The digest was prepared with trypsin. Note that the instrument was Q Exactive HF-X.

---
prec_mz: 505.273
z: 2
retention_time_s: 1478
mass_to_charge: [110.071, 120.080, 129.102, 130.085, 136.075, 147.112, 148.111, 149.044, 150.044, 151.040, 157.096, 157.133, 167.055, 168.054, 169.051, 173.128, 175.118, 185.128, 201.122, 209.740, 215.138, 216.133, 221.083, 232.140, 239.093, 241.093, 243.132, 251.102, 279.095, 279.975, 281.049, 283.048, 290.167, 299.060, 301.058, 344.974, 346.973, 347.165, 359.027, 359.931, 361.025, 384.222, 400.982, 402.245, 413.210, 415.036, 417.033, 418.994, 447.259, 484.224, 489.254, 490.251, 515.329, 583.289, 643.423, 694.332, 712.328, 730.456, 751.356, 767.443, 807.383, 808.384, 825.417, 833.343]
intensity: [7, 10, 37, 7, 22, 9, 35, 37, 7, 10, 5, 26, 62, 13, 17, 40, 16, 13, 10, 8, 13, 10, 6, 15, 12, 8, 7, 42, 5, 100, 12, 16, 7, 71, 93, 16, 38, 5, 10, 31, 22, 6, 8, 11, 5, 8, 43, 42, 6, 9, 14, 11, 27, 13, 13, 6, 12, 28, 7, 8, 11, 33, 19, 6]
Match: AIIEVHDGR (0.90)
Modifications: none; Formula: C43H72N14O14; Matched intensity: 14%; Backbone bonds with an ion: 7 of 8; Neutral mass: 1008.531 Da; Order not shown by the fragments: A1-I2
Fragment assignments: 175.118 is y1; 232.140 is y2; 347.165 is y3; 484.224 is y4; 583.289 is y5; 712.328 is y6; 825.417 is y7; 413.210 is y7^2+; 185.128 is b2; 694.332 is y6-H2O; 808.384 is y7-NH3; 157.133 is a2; 110.071 is Imm-H